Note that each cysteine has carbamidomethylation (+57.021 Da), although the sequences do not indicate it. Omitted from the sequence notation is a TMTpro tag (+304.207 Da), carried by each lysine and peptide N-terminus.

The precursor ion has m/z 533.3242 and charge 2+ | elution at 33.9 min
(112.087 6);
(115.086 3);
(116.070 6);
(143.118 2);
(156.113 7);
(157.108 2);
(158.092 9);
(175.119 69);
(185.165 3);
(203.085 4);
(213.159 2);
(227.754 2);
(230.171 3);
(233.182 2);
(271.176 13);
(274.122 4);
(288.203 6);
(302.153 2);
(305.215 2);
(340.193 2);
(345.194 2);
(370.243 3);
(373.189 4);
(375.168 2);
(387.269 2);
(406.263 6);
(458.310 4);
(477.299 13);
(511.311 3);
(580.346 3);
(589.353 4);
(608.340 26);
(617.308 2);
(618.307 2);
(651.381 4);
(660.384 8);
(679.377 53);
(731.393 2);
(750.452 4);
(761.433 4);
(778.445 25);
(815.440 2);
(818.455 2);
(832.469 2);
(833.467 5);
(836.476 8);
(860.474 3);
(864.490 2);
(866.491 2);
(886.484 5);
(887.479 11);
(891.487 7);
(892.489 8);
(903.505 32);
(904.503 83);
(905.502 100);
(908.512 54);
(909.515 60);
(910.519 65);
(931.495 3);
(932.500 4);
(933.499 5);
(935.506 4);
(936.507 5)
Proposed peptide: TAMAVLR
Assignment confidence: 99%
Modifications: only the fixed ones; Formula: C40[13C]7H85N11[15N]2O12S; Calculated mass: 1064.6337 Da; Precursor error: +0.1 ppm; Cleavages seen: 6 of 6; Protein's organism: Homo sapiens
Fragment assignments:
(112.087 6) [Imm-R-NH3];
(115.086 3) [?];
(116.070 6) [?];
(143.118 2) [?];
(156.113 7) [?];
(157.108 2) [y1-H2O];
(158.092 9) [y1-NH3];
(175.119 69) [y1];
(185.165 3) [?];
(203.085 4) [?];
(213.159 2) [?];
(227.754 2) [?];
(230.171 3) [?];
(233.182 2) [?];
(271.176 13) [y2-NH3];
(274.122 4) [int AMA];
(288.203 6) [y2];
(302.153 2) [int MAV];
(305.215 2) [tag ion];
(340.193 2) [?];
(345.194 2) [?];
(370.243 3) [y3-NH3];
(373.189 4) [int AMAV];
(375.168 2) [?];
(387.269 2) [y3];
(406.263 6) [b1];
(458.310 4) [y4];
(477.299 13) [b2];
(511.311 3) [?];
(580.346 3) [a3];
(589.353 4) [y5];
(608.340 26) [b3];
(617.308 2) [?];
(618.307 2) [?];
(651.381 4) [a4];
(660.384 8) [y6];
(679.377 53) [b4];
(731.393 2) [?];
(750.452 4) [a5];
(761.433 4) [?];
(778.445 25) [b5];
(815.440 2) [?];
(818.455 2) [?];
(832.469 2) [?];
(833.467 5) [?];
(836.476 8) [?];
(860.474 3) [?];
(864.490 2) [?];
(866.491 2) [?];
(886.484 5) [?];
(887.479 11) [?];
(891.487 7) [?];
(892.489 8) [?];
(903.505 32) [?];
(904.503 83) [?];
(905.502 100) [?];
(908.512 54) [?];
(909.515 60) [?];
(910.519 65) [?];
(931.495 3) [?];
(932.500 4) [?];
(933.499 5) [?];
(935.506 4) [?];
(936.507 5) [?]

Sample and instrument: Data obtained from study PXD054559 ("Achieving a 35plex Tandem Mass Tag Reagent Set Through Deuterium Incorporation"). Taxonomy: Homo sapiens. Experimental condition: material: cells. The sample was digested using trypsin. The spectra were recorded with HCD fragmentation.